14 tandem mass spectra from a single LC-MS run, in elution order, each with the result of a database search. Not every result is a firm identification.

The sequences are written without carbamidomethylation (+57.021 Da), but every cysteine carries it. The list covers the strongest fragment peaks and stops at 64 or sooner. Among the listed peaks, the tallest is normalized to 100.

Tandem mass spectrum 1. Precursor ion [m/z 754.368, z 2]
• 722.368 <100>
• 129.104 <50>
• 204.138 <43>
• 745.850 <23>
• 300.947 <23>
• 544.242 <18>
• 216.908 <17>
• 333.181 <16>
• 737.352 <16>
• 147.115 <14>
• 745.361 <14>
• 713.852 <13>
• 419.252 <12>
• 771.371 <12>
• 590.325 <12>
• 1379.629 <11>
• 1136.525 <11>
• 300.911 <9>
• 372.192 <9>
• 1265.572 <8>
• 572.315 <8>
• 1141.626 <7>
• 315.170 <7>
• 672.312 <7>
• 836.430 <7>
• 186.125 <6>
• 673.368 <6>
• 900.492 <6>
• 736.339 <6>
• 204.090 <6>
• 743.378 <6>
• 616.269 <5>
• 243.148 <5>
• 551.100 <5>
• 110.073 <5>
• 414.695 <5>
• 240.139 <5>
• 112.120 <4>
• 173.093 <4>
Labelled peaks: y1 +K (147.115) | y2 +G (204.138) | y3 +E (333.181) | y6 +GSL (590.325) | y7 +M[+15.9949] (737.352) | y8 +V (836.430) | y11 +GDQ (1136.525) | y12 +E (1265.572) | y13 +N (1379.629) | b2 +KN (243.148) | b3 +E (372.192) | b5 +GD (544.242) | b6 +Q (672.312) | b7 +V (771.371) | y1-H2O (129.104) | y2-H2O (186.125) | y3-H2O (315.170) | y6-H2O (572.315) | y9-CH4SO (900.492) | a7 (743.378) | precursor-CH4SO^2 (722.368) | precursor-H2O^2 (745.361) | precursor-NH3^2 (745.850)
Peptide call: KNEGDQVM[+15.9949]GSLEGK
Assignment confidence: 99%
PTMs: oxidation on M8 | Formula: C60H102N18O25S | Theoretical neutral mass: 1506.6984 Da | Intensity explained: 75% | Species: Carnobacterium divergens

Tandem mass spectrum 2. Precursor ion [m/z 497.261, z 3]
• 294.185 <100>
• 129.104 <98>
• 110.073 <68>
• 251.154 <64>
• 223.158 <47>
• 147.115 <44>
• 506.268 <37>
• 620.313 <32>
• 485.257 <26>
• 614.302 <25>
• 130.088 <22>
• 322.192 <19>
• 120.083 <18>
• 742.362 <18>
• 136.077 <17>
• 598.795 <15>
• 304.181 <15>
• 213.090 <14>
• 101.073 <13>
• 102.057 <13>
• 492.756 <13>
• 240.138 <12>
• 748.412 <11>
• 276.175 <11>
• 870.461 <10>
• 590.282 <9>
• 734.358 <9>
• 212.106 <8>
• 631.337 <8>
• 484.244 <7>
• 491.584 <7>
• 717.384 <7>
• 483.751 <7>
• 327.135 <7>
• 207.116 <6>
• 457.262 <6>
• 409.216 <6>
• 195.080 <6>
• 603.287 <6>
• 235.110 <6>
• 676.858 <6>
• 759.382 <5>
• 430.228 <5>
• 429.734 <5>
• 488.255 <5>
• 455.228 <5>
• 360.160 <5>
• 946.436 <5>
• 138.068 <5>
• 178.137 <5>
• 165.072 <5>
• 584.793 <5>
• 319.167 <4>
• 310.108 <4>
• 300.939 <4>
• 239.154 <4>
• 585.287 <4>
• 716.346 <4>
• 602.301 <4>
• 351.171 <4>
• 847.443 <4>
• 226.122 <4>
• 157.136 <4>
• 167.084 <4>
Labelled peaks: y1 +K (147.115) | y2 +F (294.185) | y3 +D (409.216) | y4 +P (506.268) | y5 +N (620.313) | y6 +K (748.412) | y9^2 +YEQ (584.793) | y11^2 +LA (676.858) | b2 +HL (251.154) | b3 +A (322.192) | b4 +Y (485.257) | b5 +E (614.302) | b6 +Q (742.362) | b7 +K (870.461) | b8^2 +N (492.756) | b10^2 +PD (598.795) | y1-H2O (129.104) | y1-NH3 (130.088) | y2-H2O (276.175) | y4-H2O (488.255) | y5-H2O (602.301) | y5-NH3 (603.287) | y7-H2O^2 (429.734) | y7-NH3^2 (430.228) | b3-H2O (304.181) | b8-H2O^2 (483.751) | b8-NH3^2 (484.244) | b10-NH3^2 (590.282) | a2 (223.158) | a4 (457.262) | precursor-NH3^3 (491.584) | internal-AY-CO (207.116) | internal-NP (212.106) | internal-PD (213.090) | internal-AY (235.110) | internal-NPD (327.135) | internal-PDF (360.160) | internal-KNPD (455.228) | imm Q (101.073) | imm E (102.057) | imm H (110.073) | imm F (120.083) | imm Y (136.077)
Peptide call: HLAYEQKNPDFK
Assignment confidence: 99%
PTMs: none | Formula: C68H100N18O20 | Theoretical neutral mass: 1488.7361 Da | Intensity explained: 89% | Species: Carnobacterium divergens

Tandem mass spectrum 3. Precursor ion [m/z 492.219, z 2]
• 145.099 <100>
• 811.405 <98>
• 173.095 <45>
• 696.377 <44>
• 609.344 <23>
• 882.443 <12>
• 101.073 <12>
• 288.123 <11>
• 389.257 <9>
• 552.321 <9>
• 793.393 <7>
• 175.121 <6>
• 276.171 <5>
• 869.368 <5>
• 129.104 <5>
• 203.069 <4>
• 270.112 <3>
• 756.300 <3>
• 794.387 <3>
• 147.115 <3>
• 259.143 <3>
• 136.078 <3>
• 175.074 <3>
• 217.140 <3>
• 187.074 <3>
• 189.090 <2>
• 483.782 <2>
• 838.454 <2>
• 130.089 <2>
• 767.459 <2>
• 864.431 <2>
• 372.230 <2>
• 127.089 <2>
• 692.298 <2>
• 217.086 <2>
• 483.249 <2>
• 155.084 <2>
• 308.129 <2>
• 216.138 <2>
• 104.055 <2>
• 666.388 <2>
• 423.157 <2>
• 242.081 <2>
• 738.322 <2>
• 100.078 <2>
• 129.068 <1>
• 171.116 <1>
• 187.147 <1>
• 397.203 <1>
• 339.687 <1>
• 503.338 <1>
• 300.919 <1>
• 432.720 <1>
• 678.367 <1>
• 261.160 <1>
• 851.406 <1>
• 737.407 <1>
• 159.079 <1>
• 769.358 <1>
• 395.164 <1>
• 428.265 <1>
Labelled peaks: y1 +K (147.115) | y6 (756.300) | y7 +L (869.368) | y1-NH3 (130.089) | imm M (104.055)
Peptide call: GGLSDEM[+15.9949]MK
Assignment confidence: 55%
Also possible: GGLSDEMM[+15.9949]K - 35%
These differ only in where the modification sits.
Species: Carnobacterium divergens

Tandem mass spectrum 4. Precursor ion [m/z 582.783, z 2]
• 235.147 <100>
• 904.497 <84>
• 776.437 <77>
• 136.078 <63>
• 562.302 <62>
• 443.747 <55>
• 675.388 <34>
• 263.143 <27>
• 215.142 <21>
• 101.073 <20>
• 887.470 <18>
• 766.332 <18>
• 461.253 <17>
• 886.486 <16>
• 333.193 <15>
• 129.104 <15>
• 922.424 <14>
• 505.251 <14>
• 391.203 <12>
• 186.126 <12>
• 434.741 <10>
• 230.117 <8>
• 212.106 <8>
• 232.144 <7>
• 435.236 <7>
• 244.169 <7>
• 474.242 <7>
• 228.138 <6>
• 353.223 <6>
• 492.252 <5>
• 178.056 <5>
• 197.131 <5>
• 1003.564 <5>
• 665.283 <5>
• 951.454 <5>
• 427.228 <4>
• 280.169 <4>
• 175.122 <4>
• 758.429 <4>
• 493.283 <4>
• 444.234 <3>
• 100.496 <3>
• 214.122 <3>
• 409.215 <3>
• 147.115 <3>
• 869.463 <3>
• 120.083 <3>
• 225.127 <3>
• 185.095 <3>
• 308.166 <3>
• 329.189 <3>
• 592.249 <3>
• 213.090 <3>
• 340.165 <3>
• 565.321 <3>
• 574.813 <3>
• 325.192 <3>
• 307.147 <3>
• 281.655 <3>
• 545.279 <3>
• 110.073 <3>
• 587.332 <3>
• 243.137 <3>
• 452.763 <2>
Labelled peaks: y1 +K (147.115) | y2 +C (307.147) | y4 +PT (505.251) | y5 +C (665.283) | y6 +T (766.332) | y8 +GV (922.424) | b2 +EI (243.137) | y1-H2O (129.104) | b2-H2O (225.127) | a2 (215.142)
Peptide call: EIGVTCPTCK
Assignment confidence: 90%
PTMs: only the fixed ones | Formula: C47H81N13O17S2 | Theoretical neutral mass: 1163.5315 Da | Intensity explained: 11% | Species: Carnobacterium divergens

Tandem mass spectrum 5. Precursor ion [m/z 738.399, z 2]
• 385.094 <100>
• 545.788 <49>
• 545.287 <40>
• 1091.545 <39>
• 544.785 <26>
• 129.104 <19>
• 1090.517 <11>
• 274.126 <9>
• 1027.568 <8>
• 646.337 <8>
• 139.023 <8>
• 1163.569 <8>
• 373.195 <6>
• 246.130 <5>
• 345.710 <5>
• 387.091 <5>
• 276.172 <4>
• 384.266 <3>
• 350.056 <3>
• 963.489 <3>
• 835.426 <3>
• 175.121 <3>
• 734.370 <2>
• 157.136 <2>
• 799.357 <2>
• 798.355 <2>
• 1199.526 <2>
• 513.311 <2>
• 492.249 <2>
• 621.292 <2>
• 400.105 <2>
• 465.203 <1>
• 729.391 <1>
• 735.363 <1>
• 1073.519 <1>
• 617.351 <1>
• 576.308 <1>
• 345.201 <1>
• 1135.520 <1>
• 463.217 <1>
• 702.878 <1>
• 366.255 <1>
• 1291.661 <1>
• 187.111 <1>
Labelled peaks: y1 +R (175.121) | y2 +T (276.172) | y4 +SE (492.249) | y5 +E (621.292) | y6 +L (734.370) | y7 +T (835.426) | y8 +Q (963.489) | y10 +AE (1163.569) | y11 +K (1291.661) | y11^2 (646.337) | y12^2 +L (702.878) | b4 (384.266) | b5 +E (513.311) | b4-H2O (366.255) | a2 (157.136) | precursor-H2O^2 (729.391)
Peptide call: ALKAEQTLESETR
Assignment confidence: 90%
PTMs: none | Formula: C61H106N18O24 | Theoretical neutral mass: 1474.7627 Da | Intensity explained: 11% | Species: Carnobacterium divergens

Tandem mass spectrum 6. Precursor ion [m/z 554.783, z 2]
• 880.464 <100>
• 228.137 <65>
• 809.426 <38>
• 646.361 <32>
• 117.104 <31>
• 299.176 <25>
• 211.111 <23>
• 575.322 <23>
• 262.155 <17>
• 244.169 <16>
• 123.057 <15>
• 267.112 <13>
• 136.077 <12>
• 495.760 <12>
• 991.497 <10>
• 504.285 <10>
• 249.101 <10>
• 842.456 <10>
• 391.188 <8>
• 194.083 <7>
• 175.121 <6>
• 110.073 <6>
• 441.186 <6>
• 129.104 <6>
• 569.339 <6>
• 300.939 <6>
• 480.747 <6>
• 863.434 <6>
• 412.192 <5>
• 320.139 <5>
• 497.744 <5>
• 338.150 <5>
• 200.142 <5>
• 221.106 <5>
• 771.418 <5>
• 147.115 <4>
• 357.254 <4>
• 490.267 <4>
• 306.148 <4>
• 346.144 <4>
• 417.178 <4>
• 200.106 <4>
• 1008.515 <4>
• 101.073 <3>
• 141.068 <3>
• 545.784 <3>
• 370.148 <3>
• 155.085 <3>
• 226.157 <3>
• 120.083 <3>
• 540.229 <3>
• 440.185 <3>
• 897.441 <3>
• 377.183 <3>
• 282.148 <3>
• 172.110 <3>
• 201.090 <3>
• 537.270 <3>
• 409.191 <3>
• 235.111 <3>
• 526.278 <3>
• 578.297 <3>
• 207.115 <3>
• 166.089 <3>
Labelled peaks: y1 +K (147.115) | y2 +P (244.169) | y3 +L (357.254) | y5 +PD (569.339) | y7 +AM (771.418) | y8 +A (842.456) | y9^2 +H (490.267) | b2 +EH (267.112) | b3 +A (338.150) | b4 +A (409.191) | b5 +M (540.229) | y1-H2O (129.104) | y2-H2O (226.157) | b2-H2O (249.101) | b3-H2O (320.139) | precursor-H2O^2 (545.784) | imm H (110.073)
Peptide call: EHAAMPDLPK
Assignment confidence: 90%
PTMs: none | Formula: C48H77N13O15S | Theoretical neutral mass: 1107.5383 Da | Intensity explained: 16%

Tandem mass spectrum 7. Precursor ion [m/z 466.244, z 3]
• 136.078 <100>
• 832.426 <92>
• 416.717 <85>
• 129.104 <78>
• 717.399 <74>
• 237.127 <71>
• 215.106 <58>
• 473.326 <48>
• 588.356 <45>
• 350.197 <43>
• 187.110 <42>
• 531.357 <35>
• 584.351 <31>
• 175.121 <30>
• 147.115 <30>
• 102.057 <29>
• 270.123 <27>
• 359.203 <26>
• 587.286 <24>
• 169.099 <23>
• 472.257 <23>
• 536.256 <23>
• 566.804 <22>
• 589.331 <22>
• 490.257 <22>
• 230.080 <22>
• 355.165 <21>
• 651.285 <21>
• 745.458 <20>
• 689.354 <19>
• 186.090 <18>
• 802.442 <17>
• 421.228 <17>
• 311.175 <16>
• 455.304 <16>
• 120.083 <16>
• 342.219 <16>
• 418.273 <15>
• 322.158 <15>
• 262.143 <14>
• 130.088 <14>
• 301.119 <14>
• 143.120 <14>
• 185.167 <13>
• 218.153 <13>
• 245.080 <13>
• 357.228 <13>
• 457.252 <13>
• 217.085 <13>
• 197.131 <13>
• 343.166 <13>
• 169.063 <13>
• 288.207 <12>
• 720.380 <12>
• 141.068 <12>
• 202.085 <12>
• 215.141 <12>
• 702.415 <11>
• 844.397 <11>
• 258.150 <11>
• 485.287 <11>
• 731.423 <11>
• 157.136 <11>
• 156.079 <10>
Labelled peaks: y1 +K (147.115) | y6 (689.354) | y7 +L (802.442) | y10^2 +SDK (566.804) | y1-NH3 (130.088) | y8-NH3^2 (457.252) | a2 (237.127) | imm Y (136.078)
Peptide call: TYSDKLDALNEK
Assignment confidence: 90%
PTMs: none | Formula: C60H97N15O23 | Theoretical neutral mass: 1395.6882 Da | Intensity explained: 17%

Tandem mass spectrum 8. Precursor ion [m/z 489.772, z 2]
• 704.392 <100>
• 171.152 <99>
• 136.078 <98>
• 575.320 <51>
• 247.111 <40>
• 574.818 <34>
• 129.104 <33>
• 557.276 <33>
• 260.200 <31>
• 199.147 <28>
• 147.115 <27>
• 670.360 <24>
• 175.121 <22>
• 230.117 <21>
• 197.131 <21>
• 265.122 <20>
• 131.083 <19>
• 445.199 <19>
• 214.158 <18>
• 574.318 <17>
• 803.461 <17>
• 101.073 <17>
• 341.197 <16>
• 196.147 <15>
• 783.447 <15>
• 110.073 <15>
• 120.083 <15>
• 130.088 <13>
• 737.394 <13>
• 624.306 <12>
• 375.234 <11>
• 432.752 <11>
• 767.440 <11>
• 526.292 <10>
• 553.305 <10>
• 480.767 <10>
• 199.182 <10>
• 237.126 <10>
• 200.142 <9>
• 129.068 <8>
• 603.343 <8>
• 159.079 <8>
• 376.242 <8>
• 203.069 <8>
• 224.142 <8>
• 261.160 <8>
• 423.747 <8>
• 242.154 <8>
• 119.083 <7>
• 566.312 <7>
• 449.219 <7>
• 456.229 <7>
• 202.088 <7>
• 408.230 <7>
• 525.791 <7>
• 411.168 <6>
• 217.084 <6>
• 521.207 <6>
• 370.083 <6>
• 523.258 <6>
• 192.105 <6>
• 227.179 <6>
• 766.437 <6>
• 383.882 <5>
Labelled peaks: y1 +K (147.115) | y2 +N (261.160) | y3 +F (408.230) | y4 +D (523.258) | y5 +T (624.306) | y6 +L (737.394) | b2 +QI (242.154) | y1-H2O (129.104) | y1-NH3 (130.088) | b2-H2O (224.142) | b5-H2O (553.305) | a1 (101.073) | a2 (214.158) | precursor-H2O^2 (480.767) | imm F (120.083)
Peptide call: QILTDFNK
Assignment confidence: 90%
PTMs: none | Formula: C44H71N11O14 | Theoretical neutral mass: 977.5182 Da | Intensity explained: 17%

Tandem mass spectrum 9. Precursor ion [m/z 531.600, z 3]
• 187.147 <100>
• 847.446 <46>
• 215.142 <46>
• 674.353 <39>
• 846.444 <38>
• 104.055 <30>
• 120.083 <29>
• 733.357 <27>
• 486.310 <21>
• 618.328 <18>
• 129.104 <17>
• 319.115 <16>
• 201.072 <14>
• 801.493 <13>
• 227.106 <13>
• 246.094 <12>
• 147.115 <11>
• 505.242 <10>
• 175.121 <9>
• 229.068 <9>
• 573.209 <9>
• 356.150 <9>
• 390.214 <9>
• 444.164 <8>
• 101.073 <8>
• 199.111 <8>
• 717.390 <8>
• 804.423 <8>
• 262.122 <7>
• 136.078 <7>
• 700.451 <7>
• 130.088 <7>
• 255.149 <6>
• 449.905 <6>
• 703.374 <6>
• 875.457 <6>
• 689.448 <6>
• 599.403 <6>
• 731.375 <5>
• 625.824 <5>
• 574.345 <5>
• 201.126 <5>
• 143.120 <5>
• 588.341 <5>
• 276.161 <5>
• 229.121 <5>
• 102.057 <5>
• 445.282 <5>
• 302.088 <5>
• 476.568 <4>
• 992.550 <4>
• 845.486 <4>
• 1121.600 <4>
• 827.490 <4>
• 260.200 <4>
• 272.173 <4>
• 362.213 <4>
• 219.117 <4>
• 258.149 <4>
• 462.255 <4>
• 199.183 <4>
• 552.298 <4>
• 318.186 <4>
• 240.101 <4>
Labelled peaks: y1 +K (147.115) | y2 +E (276.161) | y5 +ALQ (588.341) | y6 +E (717.390) | y7 +K (845.486) | y8 +F (992.550) | y9 +E (1121.600) | y10^2 +E (625.824) | y11^2 +P (674.353) | y11^3 (449.905) | y12^2 +N (731.375) | b2 +MN (246.094) | y1-H2O (129.104) | y1-NH3 (130.088) | y2-H2O (258.149) | y9-H2O^2 (552.298) | b2-NH3 (229.068) | internal-PEE (356.150) | imm Q (101.073) | imm E (102.057) | imm M (104.055) | imm F (120.083)
Peptide call: MNPEEFKEALQEK
Assignment confidence: 99%
PTMs: none | Formula: C69H109N17O24S | Theoretical neutral mass: 1591.7552 Da | Intensity explained: 30% | Species: Carnobacterium divergens

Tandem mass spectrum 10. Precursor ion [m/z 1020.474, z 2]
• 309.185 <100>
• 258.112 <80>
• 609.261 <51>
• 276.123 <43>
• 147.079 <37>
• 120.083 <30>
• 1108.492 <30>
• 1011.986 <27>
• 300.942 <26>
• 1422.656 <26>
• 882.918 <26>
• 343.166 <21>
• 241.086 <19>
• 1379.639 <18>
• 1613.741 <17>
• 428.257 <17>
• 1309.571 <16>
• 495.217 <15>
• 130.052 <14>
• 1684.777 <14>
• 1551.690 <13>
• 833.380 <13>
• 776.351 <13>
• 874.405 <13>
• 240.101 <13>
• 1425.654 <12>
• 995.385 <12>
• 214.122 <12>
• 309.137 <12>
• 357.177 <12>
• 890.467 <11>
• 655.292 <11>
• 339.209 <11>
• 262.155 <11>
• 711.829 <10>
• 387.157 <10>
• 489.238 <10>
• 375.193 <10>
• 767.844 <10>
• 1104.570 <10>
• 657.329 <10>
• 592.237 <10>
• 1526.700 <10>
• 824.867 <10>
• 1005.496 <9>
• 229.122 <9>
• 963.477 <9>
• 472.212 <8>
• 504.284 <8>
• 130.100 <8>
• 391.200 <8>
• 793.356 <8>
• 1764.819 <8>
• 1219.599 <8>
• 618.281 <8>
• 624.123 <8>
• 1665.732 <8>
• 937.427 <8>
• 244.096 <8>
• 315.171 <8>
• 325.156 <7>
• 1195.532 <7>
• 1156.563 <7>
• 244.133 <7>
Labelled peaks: y1 +Q (147.079) | y2 +E (276.123) | y3 +V (375.193) | y4 +N (489.238) | y5 +E (618.281) | b3 +GNH (309.137) | b4 +W (495.217) | b5 +N (609.261) | b7 +PS (793.356) | b10 +SDI (1108.492) | b11 +S (1195.532) | b12 +N (1309.571) | b12^2 (655.292) | b13 +I (1422.656) | b13^2 (711.829) | b14 +E (1551.690) | b14^2 (776.351) | b15 +N (1665.732) | b15^2 (833.380) | b16 +V (1764.819) | b16^2 (882.918) | y1-NH3 (130.052) | y2-H2O (258.112) | y3-H2O (357.177) | y4-NH3 (472.212) | b5-NH3 (592.237) | b14-NH3^2 (767.844) | b15-NH3^2 (824.867) | b16-NH3^2 (874.405) | internal-NV (214.122) | internal-DI (229.122) | internal-EN (244.096) | internal-ISN (315.171) | internal-ENV-H2O (325.156) | internal-ENV (343.166) | internal-PSSD (387.157) | internal-ISNI (428.257)
Peptide call: GNHWNPSSDISNIENVEQ
Assignment confidence: 99%
PTMs: none | Formula: C85H126N26O33 | Theoretical neutral mass: 2038.8981 Da | Intensity explained: 59%

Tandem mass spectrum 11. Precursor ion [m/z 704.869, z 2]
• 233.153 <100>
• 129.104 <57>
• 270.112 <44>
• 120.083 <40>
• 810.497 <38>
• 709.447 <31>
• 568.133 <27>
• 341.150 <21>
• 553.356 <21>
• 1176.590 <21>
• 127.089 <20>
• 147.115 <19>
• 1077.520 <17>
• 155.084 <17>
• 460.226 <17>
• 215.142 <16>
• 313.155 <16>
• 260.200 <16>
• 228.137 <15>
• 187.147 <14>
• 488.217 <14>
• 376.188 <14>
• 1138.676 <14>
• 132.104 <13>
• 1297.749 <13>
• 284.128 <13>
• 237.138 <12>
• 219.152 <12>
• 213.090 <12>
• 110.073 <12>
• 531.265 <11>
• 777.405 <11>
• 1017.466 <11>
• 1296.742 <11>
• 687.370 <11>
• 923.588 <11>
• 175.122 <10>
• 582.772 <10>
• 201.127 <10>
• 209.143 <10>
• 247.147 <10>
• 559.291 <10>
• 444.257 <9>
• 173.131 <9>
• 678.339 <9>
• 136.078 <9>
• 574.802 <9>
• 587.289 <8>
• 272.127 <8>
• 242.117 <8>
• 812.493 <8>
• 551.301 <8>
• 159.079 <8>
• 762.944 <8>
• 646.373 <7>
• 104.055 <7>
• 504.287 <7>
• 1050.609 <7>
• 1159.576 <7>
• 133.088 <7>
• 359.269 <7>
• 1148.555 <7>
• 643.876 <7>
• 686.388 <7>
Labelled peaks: y1 +L (132.104) | y2 +T (233.153) | b5 (531.265) | b6 +F (678.339) | b7 +V (777.405) | b10 +ENG (1077.520) | b11 +V (1176.590) | y2-H2O (215.142) | b11-NH3 (1159.576) | internal-DGV (272.127) | imm M (104.055) | imm F (120.083)
Peptide call: MKDGVFVENGVTL
Assignment confidence: 99%
PTMs: none | Formula: C62H101N15O20S | Theoretical neutral mass: 1407.7068 Da | Intensity explained: 26%
Another precursor seems to contribute: GPDAFVAGVGTGGTLTGVGHVLK [z=3] - y1 (147.115) | b2 (155.084) | y2 (260.200) | b3 (270.112) | b4 (341.150) | y3 (359.269) | b5 (488.217) | y5 (553.356) | b6 (587.289) | y7 (709.447) | y8 (810.497) | y12 (1138.676) | y14 (1296.742)

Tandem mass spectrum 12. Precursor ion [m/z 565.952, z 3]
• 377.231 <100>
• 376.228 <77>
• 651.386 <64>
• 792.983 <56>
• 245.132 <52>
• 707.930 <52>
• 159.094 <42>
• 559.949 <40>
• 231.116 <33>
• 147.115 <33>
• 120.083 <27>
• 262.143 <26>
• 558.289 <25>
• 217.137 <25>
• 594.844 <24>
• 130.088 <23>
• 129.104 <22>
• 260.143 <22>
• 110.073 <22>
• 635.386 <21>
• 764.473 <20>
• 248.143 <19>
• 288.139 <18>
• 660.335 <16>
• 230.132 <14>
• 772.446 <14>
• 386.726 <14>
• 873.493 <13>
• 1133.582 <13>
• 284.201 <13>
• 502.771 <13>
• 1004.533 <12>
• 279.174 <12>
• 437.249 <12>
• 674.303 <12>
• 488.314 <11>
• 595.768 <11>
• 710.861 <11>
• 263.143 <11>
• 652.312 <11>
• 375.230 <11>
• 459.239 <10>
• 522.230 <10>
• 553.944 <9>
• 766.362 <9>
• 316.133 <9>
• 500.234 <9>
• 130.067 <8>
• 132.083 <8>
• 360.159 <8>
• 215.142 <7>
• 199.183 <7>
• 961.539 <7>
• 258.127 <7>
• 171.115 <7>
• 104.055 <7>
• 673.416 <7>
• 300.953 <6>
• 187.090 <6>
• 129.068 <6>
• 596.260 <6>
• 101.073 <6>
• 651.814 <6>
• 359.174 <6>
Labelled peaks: y1 +K (147.115) | y2 +D (262.143) | y3 +L (375.230) | y4 +L (488.314) | y5 +F (635.386) | y6 +H (772.446) | y6^2 (386.726) | y7 +T (873.493) | y7^2 (437.249) | y8 +M (1004.533) | y8^2 (502.771) | y9 +E (1133.582) | y10^2 +W (660.335) | y11^2 +T (710.861) | y1-H2O (129.104) | y1-NH3 (130.088) | y9-H2O^2 (558.289) | b2-H2O (258.127) | b3-H2O (359.174) | b3-NH3 (360.159) | b5-H2O (674.303) | b8-H2O^2 (522.230) | b9-H2O^2 (595.768) | b9-NH3^2 (596.260) | b10-H2O^2 (652.312) | b12-H2O^2 (766.362) | a1 (101.073) | a2 (248.143) | precursor-H2O^3 (559.949) | internal-TW-CO (260.143) | internal-TW (288.139) | internal-WE (316.133) | imm M (104.055) | imm H (110.073) | imm F (120.083) | imm W (159.094)
Peptide call: QFTWEMTHFLLDK
Assignment confidence: 99%
PTMs: none | Formula: C80H114N18O21S | Theoretical neutral mass: 1694.8127 Da | Intensity explained: 47%

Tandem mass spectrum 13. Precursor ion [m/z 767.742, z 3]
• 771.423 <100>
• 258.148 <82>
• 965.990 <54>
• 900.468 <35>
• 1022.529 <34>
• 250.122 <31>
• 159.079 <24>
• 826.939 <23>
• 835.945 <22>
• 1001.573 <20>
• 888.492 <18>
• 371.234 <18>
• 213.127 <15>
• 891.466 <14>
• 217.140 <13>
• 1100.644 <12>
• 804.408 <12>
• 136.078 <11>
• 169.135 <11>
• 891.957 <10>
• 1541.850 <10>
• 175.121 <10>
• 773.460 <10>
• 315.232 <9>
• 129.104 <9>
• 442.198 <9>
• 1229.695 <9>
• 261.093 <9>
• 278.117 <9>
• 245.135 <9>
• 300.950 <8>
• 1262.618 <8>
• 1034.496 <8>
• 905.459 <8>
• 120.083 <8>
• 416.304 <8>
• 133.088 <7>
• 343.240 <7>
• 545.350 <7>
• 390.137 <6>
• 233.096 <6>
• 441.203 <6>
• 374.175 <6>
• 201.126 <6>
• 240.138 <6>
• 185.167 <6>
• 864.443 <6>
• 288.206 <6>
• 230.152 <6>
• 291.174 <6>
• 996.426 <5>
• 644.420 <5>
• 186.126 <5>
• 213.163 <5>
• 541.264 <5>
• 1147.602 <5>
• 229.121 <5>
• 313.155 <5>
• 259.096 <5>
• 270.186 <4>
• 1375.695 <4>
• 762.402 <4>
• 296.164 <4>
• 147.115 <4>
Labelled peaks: y1 +R (175.121) | y2 +L (288.206) | y3 +K (416.304) | y4 +E (545.350) | y5 +V (644.420) | y6 +E (773.460) | y7 +D (888.492) | y8 +L (1001.573) | y9 +V (1100.644) | y10 +E (1229.695) | y13 +PSQ (1541.850) | y13^2 (771.423) | y14^2 +E (835.945) | y15^2 +E (900.468) | y16^2 +M (965.990) | y17^2 +L (1022.529) | b2 +TG (159.079) | b3 +V (258.148) | b4 +L (371.234) | y14-H2O^2 (826.939) | y15-H2O^2 (891.466) | y15-NH3^2 (891.957) | b3-H2O (240.138) | a3 (230.152) | a4 (343.240) | internal-VL-CO (185.167) | internal-EV-CO (201.126) | internal-VL (213.163) | internal-LM-CO (217.140) | internal-EV (229.121) | internal-LM (245.135) | internal-EE (259.096) | internal-ME (261.093) | internal-GVL (270.186) | internal-PSQ (313.155) | internal-MEE (390.137) | internal-EPSQ (442.198)
Peptide call: TGVLMEEPSQEVLDEVEKLR
Assignment confidence: 90%
PTMs: none | Formula: C98H165N25O36S | Theoretical neutral mass: 2300.1570 Da | Intensity explained: 74% | Species: Carnobacterium divergens

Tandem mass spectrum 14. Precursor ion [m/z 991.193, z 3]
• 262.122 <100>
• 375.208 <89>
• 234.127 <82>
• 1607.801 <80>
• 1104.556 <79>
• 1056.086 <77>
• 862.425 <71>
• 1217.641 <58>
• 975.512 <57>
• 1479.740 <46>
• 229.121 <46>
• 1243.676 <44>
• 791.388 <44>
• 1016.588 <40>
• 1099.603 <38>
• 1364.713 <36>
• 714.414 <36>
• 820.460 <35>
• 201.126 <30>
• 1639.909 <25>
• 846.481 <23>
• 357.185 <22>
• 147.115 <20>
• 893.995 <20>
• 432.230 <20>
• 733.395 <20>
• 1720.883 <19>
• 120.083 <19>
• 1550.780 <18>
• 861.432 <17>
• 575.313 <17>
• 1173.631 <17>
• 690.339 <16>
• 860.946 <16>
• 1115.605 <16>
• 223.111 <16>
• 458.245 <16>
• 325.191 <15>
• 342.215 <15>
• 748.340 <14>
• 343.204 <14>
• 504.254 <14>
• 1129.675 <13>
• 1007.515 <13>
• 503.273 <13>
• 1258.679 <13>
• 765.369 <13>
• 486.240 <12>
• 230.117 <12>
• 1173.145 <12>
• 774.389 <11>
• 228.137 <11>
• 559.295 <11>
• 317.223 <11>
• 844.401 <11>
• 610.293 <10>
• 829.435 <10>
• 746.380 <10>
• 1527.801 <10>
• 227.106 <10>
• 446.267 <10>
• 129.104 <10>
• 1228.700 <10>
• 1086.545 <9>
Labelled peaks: y1 +K (147.115) | y6 (714.414) | y7 +D (829.435) | y10 +SAK (1115.605) | y11 +I (1228.700) | y15 (1639.909) | y15^2 (820.460) | y16^2 +F (893.995) | y19^2 +PNL (1056.086) | y20^2 +S (1099.603) | y21^2 +F (1173.145) | y23^2 +GN (1258.679) | b2 +DL (229.121) | b7 (774.389) | y1-H2O (129.104) | b6-NH3 (610.293) | b8-NH3 (844.401) | a2 (201.126) | internal-PNL (325.191) | imm F (120.083)
Peptide call: DLLNGNFSPNLFPNSLISAKDPEDLLK
Assignment confidence: 90%
PTMs: none | Formula: C134H211N33O43 | Theoretical neutral mass: 2970.5339 Da | Intensity explained: 27% | Species: Carnobacterium divergens
Another precursor seems to contribute: NFLGADFLELATDEEAVK [z=2] - b2 (262.122) | y3 (317.223) | b3 (375.208) | b4 (432.230) | y4 (446.267) | y5 (575.313) | y6 (690.339) | b7 (765.369) | y7 (791.388) | y8 (862.425) | y9 (975.512) | y10 (1104.556) | y11 (1217.641) | y12 (1364.713) | y13 (1479.740) | y14 (1550.780) | y15 (1607.801) | y16 (1720.883)

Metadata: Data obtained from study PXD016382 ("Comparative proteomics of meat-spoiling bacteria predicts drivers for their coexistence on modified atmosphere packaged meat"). Protein cleavage by trypsin. Fragmentation by HCD; spectra measured on Q Exactive HF-X.